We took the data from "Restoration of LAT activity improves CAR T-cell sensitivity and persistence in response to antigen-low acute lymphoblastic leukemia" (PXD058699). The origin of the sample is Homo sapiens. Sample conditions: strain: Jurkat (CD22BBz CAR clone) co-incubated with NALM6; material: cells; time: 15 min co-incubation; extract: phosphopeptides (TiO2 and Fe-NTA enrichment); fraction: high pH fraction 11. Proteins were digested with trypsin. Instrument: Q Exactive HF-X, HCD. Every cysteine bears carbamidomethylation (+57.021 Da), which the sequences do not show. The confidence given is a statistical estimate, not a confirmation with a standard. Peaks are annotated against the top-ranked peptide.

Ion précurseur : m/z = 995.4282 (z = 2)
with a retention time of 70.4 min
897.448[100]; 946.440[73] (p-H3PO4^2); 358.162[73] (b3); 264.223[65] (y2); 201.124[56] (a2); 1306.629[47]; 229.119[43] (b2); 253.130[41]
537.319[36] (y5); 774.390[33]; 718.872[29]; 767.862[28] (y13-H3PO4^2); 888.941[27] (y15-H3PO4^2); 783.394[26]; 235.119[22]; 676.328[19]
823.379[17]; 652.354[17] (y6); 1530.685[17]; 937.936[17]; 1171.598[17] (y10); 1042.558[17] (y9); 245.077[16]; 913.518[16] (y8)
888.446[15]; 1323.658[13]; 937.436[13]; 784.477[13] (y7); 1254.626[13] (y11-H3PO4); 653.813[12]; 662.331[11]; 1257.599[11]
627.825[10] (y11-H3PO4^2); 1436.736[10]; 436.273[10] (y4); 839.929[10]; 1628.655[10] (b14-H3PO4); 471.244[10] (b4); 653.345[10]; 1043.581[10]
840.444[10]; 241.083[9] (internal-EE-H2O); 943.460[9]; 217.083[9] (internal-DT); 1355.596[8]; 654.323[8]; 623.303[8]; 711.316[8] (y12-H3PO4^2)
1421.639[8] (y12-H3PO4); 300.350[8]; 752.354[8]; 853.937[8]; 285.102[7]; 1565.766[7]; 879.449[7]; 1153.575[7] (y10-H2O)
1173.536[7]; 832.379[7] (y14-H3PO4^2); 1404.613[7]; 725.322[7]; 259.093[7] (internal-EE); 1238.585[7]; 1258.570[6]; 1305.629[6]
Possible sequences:
* DIEIS(+79.97)T(+79.97)EEEK(+4.03)DTGDLK(+4.03) 0.99
Modifications: phosphorylation on S5, phosphorylation on T6, a SILAC label on K10 and a SILAC label on K16
Matched intensity: 48%
Backbone bonds with an ion: 11 of 15
Protein: La-related protein 7 (LARP7, Q4G0J3)
Position in protein: 333-348
Taxon: Homo sapiens